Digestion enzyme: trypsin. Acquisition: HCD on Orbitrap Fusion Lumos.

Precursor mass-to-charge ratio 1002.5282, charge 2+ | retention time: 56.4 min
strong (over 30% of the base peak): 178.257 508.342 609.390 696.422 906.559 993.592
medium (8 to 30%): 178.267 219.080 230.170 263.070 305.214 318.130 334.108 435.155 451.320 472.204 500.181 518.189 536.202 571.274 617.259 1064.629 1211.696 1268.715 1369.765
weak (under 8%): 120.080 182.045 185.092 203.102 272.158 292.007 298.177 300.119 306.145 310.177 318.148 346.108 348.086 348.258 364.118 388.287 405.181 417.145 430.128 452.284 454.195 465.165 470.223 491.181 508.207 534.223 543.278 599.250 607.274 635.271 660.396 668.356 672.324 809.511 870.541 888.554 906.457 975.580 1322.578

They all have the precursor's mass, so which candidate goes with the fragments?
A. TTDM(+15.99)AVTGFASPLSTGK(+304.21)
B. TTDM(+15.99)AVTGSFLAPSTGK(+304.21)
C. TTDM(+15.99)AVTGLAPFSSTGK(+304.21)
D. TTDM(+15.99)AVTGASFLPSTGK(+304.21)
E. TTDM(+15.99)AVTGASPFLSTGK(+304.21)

A - TTDM(+15.99)AVTGFASPLSTGK(+304.21).

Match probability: 90%
Peak assignments: 451.320 -> y1; 508.342 -> y2; 609.390 -> y3; 696.422 -> y4; 809.511 -> y5; 906.559 -> y6; 993.592 -> y7; 1064.629 -> y8; 1211.696 -> y9; 1268.715 -> y10; 1369.765 -> y11; 203.102 -> b2; 318.130 -> b3; 465.165 -> b4; 536.202 -> b5; 635.271 -> b6; 888.554 -> y6-H2O; 975.580 -> y7-H2O; 185.092 -> b2-H2O; 300.119 -> b3-H2O; 472.204 -> b5-CH4SO; 518.189 -> b5-H2O; 571.274 -> b6-CH4SO; 617.259 -> b6-H2O; 672.324 -> b7-CH4SO; 508.207 -> a5; 607.274 -> a6; 219.080 -> int. M(+15.99)A; 263.070 -> int. DM(+15.99); 272.158 -> int. AVT; 298.177 -> int. SPL; 306.145 -> int. TGF; 318.148 -> int. M(+15.99)AV; 334.108 -> int. DM(+15.99)A; 346.108 -> int. TDM(+15.99)-H2O; 364.118 -> int. TDM(+15.99); 435.155 -> int. TDM(+15.99)A; 120.080 -> immonium F; 305.214 -> whole tag